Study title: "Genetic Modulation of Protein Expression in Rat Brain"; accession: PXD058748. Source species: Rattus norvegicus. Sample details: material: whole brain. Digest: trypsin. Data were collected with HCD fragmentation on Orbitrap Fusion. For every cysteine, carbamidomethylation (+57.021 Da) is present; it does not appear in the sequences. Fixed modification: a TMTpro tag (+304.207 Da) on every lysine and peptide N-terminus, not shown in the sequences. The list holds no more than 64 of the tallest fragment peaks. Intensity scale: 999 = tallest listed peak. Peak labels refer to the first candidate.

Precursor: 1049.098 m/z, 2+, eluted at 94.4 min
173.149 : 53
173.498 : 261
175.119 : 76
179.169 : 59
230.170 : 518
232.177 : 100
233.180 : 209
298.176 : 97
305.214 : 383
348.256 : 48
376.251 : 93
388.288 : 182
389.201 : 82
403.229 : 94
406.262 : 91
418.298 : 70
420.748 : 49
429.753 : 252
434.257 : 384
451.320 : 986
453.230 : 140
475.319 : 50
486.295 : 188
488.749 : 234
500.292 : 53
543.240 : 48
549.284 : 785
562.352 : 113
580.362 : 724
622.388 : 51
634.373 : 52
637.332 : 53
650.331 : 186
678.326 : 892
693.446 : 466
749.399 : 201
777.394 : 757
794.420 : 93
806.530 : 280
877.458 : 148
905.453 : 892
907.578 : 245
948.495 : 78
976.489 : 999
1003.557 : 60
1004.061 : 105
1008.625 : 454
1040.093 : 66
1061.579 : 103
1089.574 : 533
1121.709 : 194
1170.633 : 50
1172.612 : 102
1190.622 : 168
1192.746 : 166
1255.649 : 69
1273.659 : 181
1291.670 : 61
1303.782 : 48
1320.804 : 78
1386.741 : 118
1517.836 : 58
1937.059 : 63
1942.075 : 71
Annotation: 451.320 -> y1 | 580.362 -> y2 | 693.446 -> y3 | 806.530 -> y4 | 907.578 -> y5 | 1008.625 -> y6 | 1121.709 -> y7 | 1192.746 -> y8 | 1320.804 -> y9 | 434.257 -> b1 | 549.284 -> b2 | 678.326 -> b3 | 777.394 -> b4 | 905.453 -> b5 | 976.489 -> b6 | 1089.574 -> b7 | 1190.622 -> b8 | 1291.670 -> b9 | 1517.836 -> b11 | 562.352 -> y2-H2O | 1303.782 -> y9-NH3 | 1172.612 -> b8-H2O | 1273.659 -> b9-H2O | 1386.741 -> b10-H2O | 406.262 -> a1 | 650.331 -> a3 | 749.399 -> a4 | 877.458 -> a5 | 948.495 -> a6 | 1061.579 -> a7 | 1040.093 -> precursor-H2O++ | 305.214 -> whole tag
Likeliest peptide: EDEVQAITTLIEK (99%)
Modified residues: only the fixed ones
Chemical formula: C80[13C]14H159N17[15N]4O31
Source protein: Coiled-coil domain-containing protein 43 (Ccdc43, Q5BK07)
Position in protein: 95-107
Taxon: Rattus norvegicus
Measured neutral mass: 2096.181 Da